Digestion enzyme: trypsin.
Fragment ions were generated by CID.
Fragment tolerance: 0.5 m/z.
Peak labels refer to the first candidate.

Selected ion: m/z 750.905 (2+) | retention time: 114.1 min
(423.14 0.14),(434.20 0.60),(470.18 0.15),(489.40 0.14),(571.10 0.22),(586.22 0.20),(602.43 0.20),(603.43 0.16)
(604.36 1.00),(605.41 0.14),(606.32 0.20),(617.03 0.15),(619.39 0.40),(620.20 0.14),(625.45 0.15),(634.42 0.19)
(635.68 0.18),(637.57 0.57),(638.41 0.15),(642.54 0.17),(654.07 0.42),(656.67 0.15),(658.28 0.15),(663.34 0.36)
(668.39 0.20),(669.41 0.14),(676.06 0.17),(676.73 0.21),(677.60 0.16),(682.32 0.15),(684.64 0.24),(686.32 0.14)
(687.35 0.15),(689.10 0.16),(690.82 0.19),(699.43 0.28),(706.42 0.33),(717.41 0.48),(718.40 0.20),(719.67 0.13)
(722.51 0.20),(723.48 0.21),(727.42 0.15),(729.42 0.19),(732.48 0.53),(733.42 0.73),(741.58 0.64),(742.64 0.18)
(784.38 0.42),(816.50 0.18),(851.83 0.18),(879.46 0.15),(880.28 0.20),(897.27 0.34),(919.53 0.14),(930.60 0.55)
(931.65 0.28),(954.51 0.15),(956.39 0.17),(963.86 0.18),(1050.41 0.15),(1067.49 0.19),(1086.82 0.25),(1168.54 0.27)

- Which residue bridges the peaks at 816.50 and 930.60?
  The gap comes to 114.10. The residue that fits is asparagine (N), residue mass 114.04.

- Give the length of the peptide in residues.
  A total of 15 residues.

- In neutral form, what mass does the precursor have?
  1499.795 Da, i.e. (m/z − 1.00728) × 2.

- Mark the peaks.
  y4 (434.20), y6 (604.36), y7 (717.41), y8 (816.50), y9 (930.60), b6 (571.10), b8 (784.38), b9 (897.27), b10 (954.51), b11 (1067.49), b12 (1168.54), y7-H2O (699.43), b9-H2O (879.46), p-H2O^2 (741.58), y6+i (605.41), y7+i (718.40), y9+i (931.65)

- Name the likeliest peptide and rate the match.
  AVEDGVNVIGLTRGT, confident, 99%